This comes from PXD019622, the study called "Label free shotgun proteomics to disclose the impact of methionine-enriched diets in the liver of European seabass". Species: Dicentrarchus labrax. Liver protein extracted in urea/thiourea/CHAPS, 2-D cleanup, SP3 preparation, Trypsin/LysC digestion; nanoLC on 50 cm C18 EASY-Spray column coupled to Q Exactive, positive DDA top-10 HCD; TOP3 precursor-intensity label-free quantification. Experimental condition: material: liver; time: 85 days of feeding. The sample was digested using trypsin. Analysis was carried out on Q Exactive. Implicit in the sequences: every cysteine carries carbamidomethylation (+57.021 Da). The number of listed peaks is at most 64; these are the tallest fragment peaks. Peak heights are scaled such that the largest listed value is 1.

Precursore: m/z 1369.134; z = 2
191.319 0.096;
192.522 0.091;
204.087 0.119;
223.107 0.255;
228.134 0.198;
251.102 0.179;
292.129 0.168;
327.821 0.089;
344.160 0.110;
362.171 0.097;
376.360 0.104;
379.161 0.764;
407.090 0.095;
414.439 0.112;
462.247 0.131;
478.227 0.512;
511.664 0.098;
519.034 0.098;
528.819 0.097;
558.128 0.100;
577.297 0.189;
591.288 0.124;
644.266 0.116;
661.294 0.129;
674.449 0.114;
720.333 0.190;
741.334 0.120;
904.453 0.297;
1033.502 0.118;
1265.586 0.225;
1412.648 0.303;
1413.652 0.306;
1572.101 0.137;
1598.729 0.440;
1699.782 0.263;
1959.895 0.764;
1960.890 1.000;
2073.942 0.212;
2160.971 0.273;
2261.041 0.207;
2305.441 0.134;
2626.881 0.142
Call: SYQVVSNPYTWFTMEALEETWR [high, 99%]
Elemental formula: C126H177N29O38S; Theoretical neutral mass: 2736.2530 Da; From protein: Spectrin alpha chain, non-erythrocytic 1 (sptan1, A0A8C4ER16); Position in protein: 2166-2187; Precursor neutral mass: 2736.253 Da; Residues whose order the peaks leave open: S1-Y2, P8-Y9, T13-M14, A16-L17, T20-R22
Ions assigned:
a2	223.107
QV internal	228.134
b2	251.102
YQ internal	292.129
PYT-H2O internal	344.160
PYT internal	362.171
b3	379.161
y3	462.247
b4	478.227
b5	577.297
y4	591.288
y5	720.333
y7	904.453
y8	1033.502
y10	1265.586
y11	1412.648
y11 isotope	1413.652
y12	1598.729
y13	1699.782
y15	1959.895
y15 isotope	1960.890
y16	2073.942
y17	2160.971